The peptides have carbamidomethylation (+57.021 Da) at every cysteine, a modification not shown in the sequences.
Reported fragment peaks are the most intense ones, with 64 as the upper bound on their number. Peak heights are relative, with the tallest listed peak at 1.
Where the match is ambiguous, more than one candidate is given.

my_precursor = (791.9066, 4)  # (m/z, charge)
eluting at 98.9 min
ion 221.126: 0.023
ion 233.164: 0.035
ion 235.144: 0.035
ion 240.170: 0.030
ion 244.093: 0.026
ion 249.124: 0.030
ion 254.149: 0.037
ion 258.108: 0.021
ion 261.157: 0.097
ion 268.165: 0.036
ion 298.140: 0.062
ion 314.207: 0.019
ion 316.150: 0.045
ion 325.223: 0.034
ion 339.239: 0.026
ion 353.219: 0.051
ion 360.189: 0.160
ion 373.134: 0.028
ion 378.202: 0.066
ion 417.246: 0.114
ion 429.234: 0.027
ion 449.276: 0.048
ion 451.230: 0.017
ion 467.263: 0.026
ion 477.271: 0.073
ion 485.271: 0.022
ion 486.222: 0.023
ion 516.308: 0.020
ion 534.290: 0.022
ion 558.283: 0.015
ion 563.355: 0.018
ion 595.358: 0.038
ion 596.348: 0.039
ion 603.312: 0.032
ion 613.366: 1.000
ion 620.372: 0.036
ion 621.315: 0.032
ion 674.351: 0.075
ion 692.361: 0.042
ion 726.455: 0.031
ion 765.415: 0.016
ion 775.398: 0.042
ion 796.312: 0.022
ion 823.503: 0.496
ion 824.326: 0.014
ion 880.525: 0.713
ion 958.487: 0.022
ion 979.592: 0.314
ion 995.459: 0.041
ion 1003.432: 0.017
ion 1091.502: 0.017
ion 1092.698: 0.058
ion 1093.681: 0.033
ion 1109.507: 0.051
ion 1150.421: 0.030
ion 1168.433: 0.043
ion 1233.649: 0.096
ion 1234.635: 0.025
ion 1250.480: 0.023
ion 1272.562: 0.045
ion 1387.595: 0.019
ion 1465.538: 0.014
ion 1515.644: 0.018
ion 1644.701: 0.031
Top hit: LTYVGSATSDNYDQELDSLLVGPIPVGVNK
P(correct): 0.99
PTMs: none; Calculated monoisotopic mass: 3163.5925 Da; Mass error: +1.5 ppm; Backbone bonds with an ion: 19 of 29; From protein: Histone chaperone (asf1, A0A8S8ZT78); Organism: Sordaria macrospora
Ions assigned: 261.157 is y2, 417.246 is y4, 516.308 is y5, 613.366 is y6, 726.455 is y7, 823.503 is y8, 880.525 is y9, 979.592 is y10, 378.202 is b3, 477.271 is b4, 534.290 is b5, 621.315 is b6, 692.361 is b7, 995.459 is b10, 1109.507 is b11, 1272.562 is b12, 1387.595 is b13, 1515.644 is b14, 1644.701 is b15, 596.348 is y6-NH3, 360.189 is b3-H2O, 603.312 is b6-H2O, 674.351 is b7-H2O, 775.398 is b8-H2O, 1091.502 is b11-H2O, 449.276 is a4, 244.093 is DQ internal, 254.149 is VGP internal, 258.108 is QE internal, 268.165 is GPI internal, 298.140 is LDS-H2O internal, 314.207 is SLL internal, 316.150 is LDS internal, 353.219 is PVGV internal, 373.134 is DQE internal, 429.234 is LDSL internal, 467.263 is PVGVN internal, 486.222 is DQEL internal, 563.355 is PIPVGV internal

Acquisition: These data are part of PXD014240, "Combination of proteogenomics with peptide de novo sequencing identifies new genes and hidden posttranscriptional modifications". The material is from Sordaria macrospora. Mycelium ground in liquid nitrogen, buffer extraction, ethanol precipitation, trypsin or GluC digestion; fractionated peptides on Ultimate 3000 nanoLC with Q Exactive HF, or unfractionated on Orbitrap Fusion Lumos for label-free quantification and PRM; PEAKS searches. The enzyme used for digestion was trypsin.